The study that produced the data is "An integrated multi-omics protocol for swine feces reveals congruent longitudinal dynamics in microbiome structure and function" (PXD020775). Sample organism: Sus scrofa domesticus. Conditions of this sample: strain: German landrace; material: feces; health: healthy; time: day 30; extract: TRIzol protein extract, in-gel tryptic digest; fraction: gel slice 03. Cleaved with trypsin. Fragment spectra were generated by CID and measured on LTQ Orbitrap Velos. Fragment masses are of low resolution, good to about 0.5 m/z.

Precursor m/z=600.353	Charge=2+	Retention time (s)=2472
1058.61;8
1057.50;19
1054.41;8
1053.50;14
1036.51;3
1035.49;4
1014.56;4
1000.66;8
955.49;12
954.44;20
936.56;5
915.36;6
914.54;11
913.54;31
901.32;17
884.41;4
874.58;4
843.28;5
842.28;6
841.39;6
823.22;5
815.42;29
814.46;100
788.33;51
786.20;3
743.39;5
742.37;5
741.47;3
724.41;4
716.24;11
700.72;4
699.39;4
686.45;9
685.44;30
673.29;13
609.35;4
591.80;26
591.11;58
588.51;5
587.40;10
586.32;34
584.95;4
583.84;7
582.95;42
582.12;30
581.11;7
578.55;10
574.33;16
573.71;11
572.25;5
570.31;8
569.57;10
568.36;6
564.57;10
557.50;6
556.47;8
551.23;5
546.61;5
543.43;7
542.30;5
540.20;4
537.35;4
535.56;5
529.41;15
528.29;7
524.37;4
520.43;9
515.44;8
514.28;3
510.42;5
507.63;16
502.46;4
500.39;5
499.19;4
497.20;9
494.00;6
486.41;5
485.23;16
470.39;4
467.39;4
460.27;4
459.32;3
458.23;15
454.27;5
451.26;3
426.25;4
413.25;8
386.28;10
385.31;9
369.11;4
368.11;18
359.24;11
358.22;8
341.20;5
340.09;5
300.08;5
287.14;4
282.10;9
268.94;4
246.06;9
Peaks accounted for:
- 246.06: y2
- 359.24: y3
- 458.23: y4
- 586.32: y5
- 685.44: y6
- 814.46: y7
- 913.54: y8
- 1000.66: y9
- 1057.50: y10
- 529.41: y10++
- 287.14: b4
- 386.28: b5
- 742.37: b8
- 841.39: b9
- 954.44: b10
- 1053.50: b11
- 341.20: y3-H2O
- 568.36: y5-H2O
- 368.11: b5-H2O
- 497.20: b6-H2O
- 1035.49: b11-H2O
- 358.22: a5
- 591.11: precursor-H2O++
- 459.32: y4 iso1
- 587.40: y5 iso1
- 686.45: y6 iso1
- 815.42: y7 iso1
- 914.54: y8 iso1
- 955.49: b10 iso1
- 1054.41: b11 iso1
- 1058.61: y10 iso1
Peptide: AAGSVEVQVLVK - 99%
Mods: none; Elemental formula: C53H94N14O17; Theoretical neutral mass: 1198.6921 Da; Intensity explained: 48%; Cleavages seen: 10 of 11; Precursor neutral mass: 1198.691 Da; Stretches of unproven order: none